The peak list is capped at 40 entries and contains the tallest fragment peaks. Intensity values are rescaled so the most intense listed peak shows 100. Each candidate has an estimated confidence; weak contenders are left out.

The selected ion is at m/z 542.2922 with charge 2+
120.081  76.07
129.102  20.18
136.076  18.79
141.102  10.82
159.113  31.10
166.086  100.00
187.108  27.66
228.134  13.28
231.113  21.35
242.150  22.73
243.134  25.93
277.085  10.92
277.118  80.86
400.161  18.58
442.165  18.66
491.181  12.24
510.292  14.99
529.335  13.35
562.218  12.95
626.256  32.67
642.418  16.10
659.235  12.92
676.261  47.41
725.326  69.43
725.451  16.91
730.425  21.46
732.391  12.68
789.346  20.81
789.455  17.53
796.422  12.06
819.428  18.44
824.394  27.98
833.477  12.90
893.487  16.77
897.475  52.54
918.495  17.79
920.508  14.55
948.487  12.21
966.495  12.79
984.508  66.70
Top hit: VSTKILM(+15.99)EF (confident)
PTMs: oxidation on M7
Chemical formula: C49H82N10O15S
Calculated monoisotopic mass: 1082.5682 Da
Error: +1.5 ppm
Matched intensity: 57%
Bonds covered: 7 of 8
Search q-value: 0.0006
Organism: Homo sapiens
Neutral mass: 1082.570 Da
Residues whose order the peaks leave open: K4-I5
Fragment annotation: 166.09 y1, 277.12 y2-H2O, 120.08 F immonium, 984.51 y8, 897.48 y7, 159.11 a2, 187.11 b2, 442.17 y3, 918.50 b8, 789.46 b7, 725.45 b7-CH4SO, 642.42 b6, 510.29 p-CH4SO++, 920.51 y8-CH4SO, 529.34 b5, 833.48 y7-CH4SO, 966.50 y8-H2O, 796.42 y6, 277.09 int. M(+15.99)E
Probable co-eluting peptide: VM(+15.99)DEANLEF (2+, m/z 542.24): 491.18 b4, 562.22 b5, 676.26 b6, 789.35 b7

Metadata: Sampled organism(s): Homo sapiens. Experimental condition: extract: HLA-I bound peptides (immunoprecipitation). The peptides under study were measured in the absence of a protease digestion step. Spectra from Orbitrap Fusion Lumos, fragmentation method HCD.